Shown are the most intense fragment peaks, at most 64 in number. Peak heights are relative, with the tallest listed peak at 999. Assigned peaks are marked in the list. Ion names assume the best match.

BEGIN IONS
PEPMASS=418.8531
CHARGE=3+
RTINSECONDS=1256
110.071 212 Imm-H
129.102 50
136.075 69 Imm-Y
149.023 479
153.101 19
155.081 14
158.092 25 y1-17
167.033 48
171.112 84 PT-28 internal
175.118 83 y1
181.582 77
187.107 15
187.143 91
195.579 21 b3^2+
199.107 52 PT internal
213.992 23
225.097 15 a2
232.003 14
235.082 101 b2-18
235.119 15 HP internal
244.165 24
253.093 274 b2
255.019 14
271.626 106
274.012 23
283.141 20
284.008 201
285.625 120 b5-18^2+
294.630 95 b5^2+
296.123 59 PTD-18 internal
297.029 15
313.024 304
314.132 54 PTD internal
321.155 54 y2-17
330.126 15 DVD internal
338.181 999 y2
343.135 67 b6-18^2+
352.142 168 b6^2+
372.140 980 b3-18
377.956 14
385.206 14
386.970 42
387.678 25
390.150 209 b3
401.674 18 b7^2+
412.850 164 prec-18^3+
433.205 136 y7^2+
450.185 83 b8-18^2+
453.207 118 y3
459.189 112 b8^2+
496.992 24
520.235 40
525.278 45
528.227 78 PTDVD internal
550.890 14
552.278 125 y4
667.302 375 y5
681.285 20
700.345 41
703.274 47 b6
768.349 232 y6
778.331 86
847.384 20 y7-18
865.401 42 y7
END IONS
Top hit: HDHPTDVDYR [99%]
Modified residues: none; Calculated monoisotopic mass: 1253.5425 Da; Intensity explained: 74%; Protein match: Pescadillo homolog (PES1, O00541); Protein's organism: Homo sapiens; Precursor neutral mass: 1253.537 Da

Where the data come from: The sample was obtained from Homo sapiens. Fragmentation: HCD.